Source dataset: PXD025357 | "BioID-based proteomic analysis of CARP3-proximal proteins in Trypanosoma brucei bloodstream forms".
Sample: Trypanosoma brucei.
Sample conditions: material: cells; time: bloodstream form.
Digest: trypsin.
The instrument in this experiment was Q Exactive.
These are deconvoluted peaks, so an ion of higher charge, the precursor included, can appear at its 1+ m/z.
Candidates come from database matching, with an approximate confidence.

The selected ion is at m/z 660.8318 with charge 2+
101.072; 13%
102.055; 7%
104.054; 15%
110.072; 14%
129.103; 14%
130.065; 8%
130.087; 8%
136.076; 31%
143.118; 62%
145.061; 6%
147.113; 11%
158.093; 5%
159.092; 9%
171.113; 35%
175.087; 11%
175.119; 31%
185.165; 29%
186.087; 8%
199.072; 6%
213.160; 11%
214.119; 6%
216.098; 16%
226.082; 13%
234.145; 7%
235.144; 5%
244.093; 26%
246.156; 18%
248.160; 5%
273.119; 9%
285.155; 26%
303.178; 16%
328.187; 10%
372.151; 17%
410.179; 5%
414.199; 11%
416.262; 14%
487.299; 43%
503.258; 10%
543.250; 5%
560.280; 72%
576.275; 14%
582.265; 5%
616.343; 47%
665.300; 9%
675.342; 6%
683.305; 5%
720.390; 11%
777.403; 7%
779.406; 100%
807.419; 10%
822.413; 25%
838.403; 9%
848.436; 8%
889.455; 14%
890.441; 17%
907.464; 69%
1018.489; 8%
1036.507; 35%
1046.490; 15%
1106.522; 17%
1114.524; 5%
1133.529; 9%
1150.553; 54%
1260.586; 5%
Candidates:
1. AVNEQYEALQR (near certain)
Elemental formula: C56H89N17O20; Calculated monoisotopic mass: 1319.6470 Da; Cleavages seen: 9 of 10; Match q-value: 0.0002; Source protein: Antigenic protein, putative (Tb04.29M18.750, Q583I6); Organism: Trypanosoma brucei; Order not shown by the fragments: A1-V2
Peak assignments: 175.119 y1, 303.178 y2, 416.262 y3, 487.299 y4, 616.343 y5, 779.406 y6, 907.464 y7, 1036.507 y8, 1150.553 y9, 171.113 b2, 285.155 b3, 414.199 b4, 1018.489 b9, 158.093 y1-NH3, 889.455 y7-H2O, 890.441 y7-NH3, 1133.529 y9-NH3, 143.118 a2, 214.119 internal VN, 216.098 internal NE-CO, 226.082 internal NE-H2O, 244.093 internal NE, 372.151 internal NEQ, 101.072 immonium Q, 102.055 immonium E, 136.076 immonium Y